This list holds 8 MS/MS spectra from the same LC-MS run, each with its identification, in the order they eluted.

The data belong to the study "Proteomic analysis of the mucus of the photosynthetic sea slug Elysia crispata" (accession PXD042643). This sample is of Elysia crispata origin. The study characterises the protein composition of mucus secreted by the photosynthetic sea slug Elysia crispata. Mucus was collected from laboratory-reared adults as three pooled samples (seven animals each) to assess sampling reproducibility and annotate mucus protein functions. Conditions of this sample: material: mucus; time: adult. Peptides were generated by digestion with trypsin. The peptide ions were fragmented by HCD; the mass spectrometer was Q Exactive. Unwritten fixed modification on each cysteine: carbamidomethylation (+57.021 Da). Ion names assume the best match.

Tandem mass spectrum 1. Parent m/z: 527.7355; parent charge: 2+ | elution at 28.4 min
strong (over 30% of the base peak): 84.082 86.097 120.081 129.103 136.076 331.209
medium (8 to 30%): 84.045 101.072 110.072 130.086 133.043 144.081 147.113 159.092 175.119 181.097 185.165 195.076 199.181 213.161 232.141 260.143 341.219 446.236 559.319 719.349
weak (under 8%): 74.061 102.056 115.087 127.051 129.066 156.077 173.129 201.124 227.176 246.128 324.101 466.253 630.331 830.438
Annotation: 86.097 immonium L/I | 133.043 immonium C(cam) | 136.076 immonium Y | 175.119 y1 | 232.141 y2 | 324.101 int YC | 331.209 y3 | 446.236 y4 | 559.319 y5 | 719.349 y6
Possible identities: {"GDYCIDVGR": "99%"}

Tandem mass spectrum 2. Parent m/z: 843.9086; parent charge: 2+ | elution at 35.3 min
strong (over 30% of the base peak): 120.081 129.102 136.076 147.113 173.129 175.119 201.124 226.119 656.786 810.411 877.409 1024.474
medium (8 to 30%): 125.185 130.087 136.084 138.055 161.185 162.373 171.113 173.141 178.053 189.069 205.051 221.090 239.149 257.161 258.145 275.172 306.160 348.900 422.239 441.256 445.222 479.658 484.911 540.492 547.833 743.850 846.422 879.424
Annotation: 120.081 immonium F | 129.102 y1-H2O | 130.087 y1-NH3 | 136.076 immonium Y | 147.113 y1 | 173.129 a2 | 201.124 b2 | 221.090 int YG | 257.161 y2-H2O | 258.145 y2-NH3 | 275.172 y2 | 422.239 y3 | 743.850 y12^2+ | 810.411 b7 | 877.409 y7 | 1024.474 y8
Possible identities: {"SIYGNKFPDENFQK": "90%"}

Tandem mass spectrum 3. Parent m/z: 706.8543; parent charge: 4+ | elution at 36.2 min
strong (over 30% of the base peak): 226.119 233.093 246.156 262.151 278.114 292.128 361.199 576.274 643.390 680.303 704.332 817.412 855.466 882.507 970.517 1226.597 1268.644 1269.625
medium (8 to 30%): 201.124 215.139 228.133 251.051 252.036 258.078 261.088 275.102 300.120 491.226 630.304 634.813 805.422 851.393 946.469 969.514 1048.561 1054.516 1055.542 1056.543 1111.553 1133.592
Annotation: 246.156 y2 | 275.102 b2-NH3 | 292.128 b2 | 491.226 b4 | 576.274 y5 | 634.813 y11^2+ | 704.332 y6 | 817.412 y7 | 946.469 y8 | 1268.644 y11
Possible identities: {"YQQAPQVLFSHKEPPQELQNTDAR": "90%"}

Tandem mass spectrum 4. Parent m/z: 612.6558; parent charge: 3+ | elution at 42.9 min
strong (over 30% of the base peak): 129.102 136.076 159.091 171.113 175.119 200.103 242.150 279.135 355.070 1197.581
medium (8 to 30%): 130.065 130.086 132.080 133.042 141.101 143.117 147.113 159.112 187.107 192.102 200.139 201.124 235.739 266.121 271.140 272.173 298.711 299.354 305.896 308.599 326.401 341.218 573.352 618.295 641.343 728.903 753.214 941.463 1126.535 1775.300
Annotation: 159.091 immonium W | 175.119 y1 | 200.103 b2 | 242.150 int AVA | 271.140 b3 | 341.218 int AVAV | 641.343 y5 | 941.463 y7 | 1126.535 y9 | 1197.581 y10
Possible identities: {"AQAVAVVAGQNWTHLDR": "90%"}

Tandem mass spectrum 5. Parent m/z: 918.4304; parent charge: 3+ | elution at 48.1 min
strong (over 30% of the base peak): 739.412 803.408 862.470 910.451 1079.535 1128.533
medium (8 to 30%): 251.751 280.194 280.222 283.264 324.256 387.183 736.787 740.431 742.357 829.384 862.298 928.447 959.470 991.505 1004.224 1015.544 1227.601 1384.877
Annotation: 739.412 y7-CH4SO | 742.357 b6 | 803.408 y7 | 829.384 b7 | 928.447 b8 | 1128.533 b10 | 1227.601 b11
Possible identities: {"AYHEQLSVAEVTNACFEPANQM[Oxidation]VK picked at isotope +1": "85%"}

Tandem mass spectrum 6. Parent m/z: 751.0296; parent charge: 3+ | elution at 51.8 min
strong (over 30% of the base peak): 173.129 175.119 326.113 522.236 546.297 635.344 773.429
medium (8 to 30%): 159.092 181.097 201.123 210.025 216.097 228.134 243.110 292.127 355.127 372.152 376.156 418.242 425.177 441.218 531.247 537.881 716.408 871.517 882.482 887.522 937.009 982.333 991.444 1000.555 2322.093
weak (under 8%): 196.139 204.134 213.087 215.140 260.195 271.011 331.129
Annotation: 159.092 immonium W | 173.129 a2 | 175.119 y1 | 201.123 b2 | 216.097 int NT | 228.134 int NL | 243.110 int NQ | 372.152 int NQE | 418.242 y4 | 531.247 b5 | 546.297 y5 | 716.408 y7 | 773.429 y8 | 1000.555 y10
Possible identities: {"TVDNTYWNQENLGGIQATAR": "90%"}

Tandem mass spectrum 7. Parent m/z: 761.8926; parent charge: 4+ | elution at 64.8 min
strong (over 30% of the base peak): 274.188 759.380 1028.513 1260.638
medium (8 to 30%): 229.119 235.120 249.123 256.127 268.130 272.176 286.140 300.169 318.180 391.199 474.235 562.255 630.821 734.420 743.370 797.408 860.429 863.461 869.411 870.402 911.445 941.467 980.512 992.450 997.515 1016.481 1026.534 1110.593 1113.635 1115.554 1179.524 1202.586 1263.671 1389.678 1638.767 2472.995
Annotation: 256.127 int PGT | 268.130 int PST-H2O | 286.140 int PST | 562.255 int PSTFE | 630.821 y10^2+ | 734.420 y6 | 863.461 y7 | 911.445 y15^2+ | 997.515 b9 | 1026.534 y8 | 1110.593 b10 | 1260.638 y10 | 1389.678 y11
Possible identities: {"HKLEPGTYAIIPSTFEPHYEGEFLIR": "90%"}

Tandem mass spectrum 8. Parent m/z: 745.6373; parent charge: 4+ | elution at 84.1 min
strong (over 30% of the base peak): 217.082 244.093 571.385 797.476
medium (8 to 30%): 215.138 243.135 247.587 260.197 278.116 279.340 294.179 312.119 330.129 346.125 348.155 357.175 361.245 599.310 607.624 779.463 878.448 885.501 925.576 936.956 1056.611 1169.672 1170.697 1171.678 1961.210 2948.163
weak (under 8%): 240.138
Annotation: 215.138 int IT | 217.082 b2 | 243.135 int LE | 244.093 int DQ | 260.197 y2 | 312.119 int EEA-H2O | 330.129 int EEA | 346.125 b3 | 348.155 int AEF | 357.175 int LDQ | 361.245 y3 | 571.385 y5 | 779.463 y7-H2O | 797.476 y7 | 925.576 y8 | 1056.611 y9
Possible identities: {"SEEAEFYKDLLDQLELMKPEPITIK": "90%"}